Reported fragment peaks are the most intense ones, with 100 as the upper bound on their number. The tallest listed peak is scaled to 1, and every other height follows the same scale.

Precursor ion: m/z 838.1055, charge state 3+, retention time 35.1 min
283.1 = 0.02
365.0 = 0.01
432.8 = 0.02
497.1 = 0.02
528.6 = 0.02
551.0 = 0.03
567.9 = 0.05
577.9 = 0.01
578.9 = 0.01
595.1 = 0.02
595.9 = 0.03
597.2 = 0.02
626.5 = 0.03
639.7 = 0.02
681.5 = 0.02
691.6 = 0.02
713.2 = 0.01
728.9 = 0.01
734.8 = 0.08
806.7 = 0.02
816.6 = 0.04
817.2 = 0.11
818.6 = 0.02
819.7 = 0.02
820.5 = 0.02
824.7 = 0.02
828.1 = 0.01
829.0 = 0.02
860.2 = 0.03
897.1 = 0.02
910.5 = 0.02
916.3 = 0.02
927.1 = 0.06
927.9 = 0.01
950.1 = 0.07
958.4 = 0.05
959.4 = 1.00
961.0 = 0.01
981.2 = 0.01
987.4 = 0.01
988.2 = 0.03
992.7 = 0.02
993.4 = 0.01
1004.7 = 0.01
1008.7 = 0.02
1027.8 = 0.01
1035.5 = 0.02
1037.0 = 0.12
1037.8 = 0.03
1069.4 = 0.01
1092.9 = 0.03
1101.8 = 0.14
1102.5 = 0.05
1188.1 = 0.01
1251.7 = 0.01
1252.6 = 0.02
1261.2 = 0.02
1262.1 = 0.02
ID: YFEGVPTPLKEPEKTDM(+15.99)VIFR, secure
PTMs: oxidation on M17
Theoretical neutral mass: 2511.2719 Da
Error: +9.0 ppm
Matched intensity: 53%
Bond coverage: 5 of 20
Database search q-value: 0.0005
Protein: Isocitrate dehydrogenase [NADP] (C8U37_101225, A0A2T5IRE4)
Protein positions: 124-144
Taxon: Trichococcus patagoniensis
Neutral mass: 2511.295 Da
Annotation: y16^2 (959.4), y19^2 (1101.8), y18^2 (1037.0), y19^3 (734.8), b4 (497.1), b16^2 (916.3)

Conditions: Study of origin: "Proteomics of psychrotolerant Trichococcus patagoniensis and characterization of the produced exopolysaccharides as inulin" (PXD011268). Sample species: Trichococcus patagoniensis. Recorded for this sample: strain: DSM 18806T; material: cells; treatment: growth at 0 °C; extract: French press lysate, in-gel tryptic digest; fraction: gel slice c. Cleaved with trypsin. Note that the data were acquired on LTQ Orbitrap with CID fragmentation. Low-resolution MS/MS; allow 0.5 m/z on fragment masses.